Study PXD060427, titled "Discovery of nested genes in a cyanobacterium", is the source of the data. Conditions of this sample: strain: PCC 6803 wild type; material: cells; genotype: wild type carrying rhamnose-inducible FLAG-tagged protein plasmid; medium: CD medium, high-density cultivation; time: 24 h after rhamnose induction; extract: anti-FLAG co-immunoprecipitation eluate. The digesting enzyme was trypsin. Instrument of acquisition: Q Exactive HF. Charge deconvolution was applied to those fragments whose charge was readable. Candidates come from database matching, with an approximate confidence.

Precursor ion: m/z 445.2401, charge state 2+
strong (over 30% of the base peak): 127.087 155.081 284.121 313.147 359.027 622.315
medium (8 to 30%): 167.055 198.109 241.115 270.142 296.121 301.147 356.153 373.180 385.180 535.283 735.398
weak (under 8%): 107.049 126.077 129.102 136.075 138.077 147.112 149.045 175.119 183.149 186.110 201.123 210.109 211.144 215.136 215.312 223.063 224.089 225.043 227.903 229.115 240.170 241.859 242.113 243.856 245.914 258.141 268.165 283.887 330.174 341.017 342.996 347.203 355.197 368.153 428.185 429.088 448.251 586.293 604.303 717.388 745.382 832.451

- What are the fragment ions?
  175.119	y1 +R
347.203	y3 +AT
448.251	y4 +T
535.283	y5 +S
622.315	y6 +S
735.398	y7 +I
832.451	y8 +P
155.081	b2 +GP
268.165	b3 +I
355.197	b4 +S
330.174	y3-NH3
604.303	y6-H2O
717.388	y7-H2O
127.087	a2
240.170	a3

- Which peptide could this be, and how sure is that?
  1) GPISSTATR	secure

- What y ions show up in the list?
  y1, y3, y4, y5, y6, y7 and y8.

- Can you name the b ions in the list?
  b2, b3 and b4.

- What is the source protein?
  ATP synthase subunit alpha (atpA, P27179), residues 120 to 128.

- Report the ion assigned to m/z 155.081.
  m/z 155.081 is identified as b2, representing the first 2 residues (GP), charge 1+.